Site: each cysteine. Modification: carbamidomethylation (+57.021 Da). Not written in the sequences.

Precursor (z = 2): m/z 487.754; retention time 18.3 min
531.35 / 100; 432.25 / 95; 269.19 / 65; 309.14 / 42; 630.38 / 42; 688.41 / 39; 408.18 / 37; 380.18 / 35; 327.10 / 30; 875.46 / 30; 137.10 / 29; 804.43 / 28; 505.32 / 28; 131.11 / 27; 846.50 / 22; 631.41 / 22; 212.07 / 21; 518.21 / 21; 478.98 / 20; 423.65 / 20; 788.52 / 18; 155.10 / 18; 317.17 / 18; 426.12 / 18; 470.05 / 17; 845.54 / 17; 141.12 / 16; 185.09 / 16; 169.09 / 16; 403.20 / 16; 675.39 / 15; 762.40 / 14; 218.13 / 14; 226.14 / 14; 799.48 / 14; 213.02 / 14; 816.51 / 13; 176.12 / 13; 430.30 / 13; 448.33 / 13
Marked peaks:
155.10 → y1
212.07 → y2
269.19 → y3
432.25 → y4
531.35 → y5
630.38 → y6
788.52 → y8
845.54 → y9
137.10 → y1-H2O
169.09 → b2-H2O
226.14 → b3-H2O
327.10 → b4-H2O
426.12 → b5-H2O
688.41 → b7-H2O
317.17 → a4
478.98 → precursor-H2O++
631.41 → y6 isotope
Sequences that fit:
- EGGTVVYGGK[Label:13C(6)15N(2)]	secure
Modifications: a heavy SILAC label on K10
Chemical formula: C36[13C]6H67N9[15N]2O15
Intensity explained: 55%
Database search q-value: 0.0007
Protein's organism: Homo sapiens
Order taken from the database: G3-T4

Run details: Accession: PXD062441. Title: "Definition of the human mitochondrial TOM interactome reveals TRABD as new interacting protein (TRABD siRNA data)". This one is from Homo sapiens. Digestion of the proteins employed trypsin. Instrument = Orbitrap Ascend; fragmentation = HCD. Expect fragment mass errors of up to 0.5 m/z.